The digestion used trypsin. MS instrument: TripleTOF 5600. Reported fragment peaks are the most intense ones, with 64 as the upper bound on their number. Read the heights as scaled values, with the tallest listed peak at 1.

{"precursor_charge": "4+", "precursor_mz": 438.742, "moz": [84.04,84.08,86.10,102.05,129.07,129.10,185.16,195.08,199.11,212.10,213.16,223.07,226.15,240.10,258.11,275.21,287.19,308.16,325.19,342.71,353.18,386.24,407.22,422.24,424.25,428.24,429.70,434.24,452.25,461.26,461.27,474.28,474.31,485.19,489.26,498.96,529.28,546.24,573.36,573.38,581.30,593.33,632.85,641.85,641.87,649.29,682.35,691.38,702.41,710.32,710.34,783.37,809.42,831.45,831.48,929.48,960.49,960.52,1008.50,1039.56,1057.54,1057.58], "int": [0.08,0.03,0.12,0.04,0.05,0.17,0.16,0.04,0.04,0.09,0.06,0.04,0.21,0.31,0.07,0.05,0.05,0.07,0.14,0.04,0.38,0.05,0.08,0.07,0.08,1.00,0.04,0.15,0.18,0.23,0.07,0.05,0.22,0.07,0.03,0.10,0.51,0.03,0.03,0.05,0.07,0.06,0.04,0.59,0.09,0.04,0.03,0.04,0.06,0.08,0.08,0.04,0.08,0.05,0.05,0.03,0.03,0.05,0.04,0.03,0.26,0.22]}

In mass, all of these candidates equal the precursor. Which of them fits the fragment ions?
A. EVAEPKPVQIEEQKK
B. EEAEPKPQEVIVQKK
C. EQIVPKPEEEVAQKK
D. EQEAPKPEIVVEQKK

(C)

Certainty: secure, 99%
Annotation: E-H2O immonium 84.04 | K-NH3 immonium 84.08 | L/I immonium 86.10 | y1-H2O 129.10 | internal PK 226.15 | b2-H2O 240.10 | b2 258.11 | y2 275.21 | y5++ 287.19 | y6-H2O++ 342.71 | b3-H2O 353.18 | y3-NH3 386.24 | y7-H2O++ 407.22 | y11+++ 428.24 | parent-H2O++++ 434.24 | b4-H2O 452.25 | b8++ 461.26 | y4 474.31 | internal PEEE 485.19 | y13+++ 498.96 | y9++ 529.28 | y5 573.38 | b10-H2O++ 581.30 | y10++ 593.33 | y11-H2O++ 632.85 | y11++ 641.85 | y12++ 691.38 | y6 702.41 | y7 831.45 | y8 960.49 | y9-H2O 1039.56 | y9 1057.54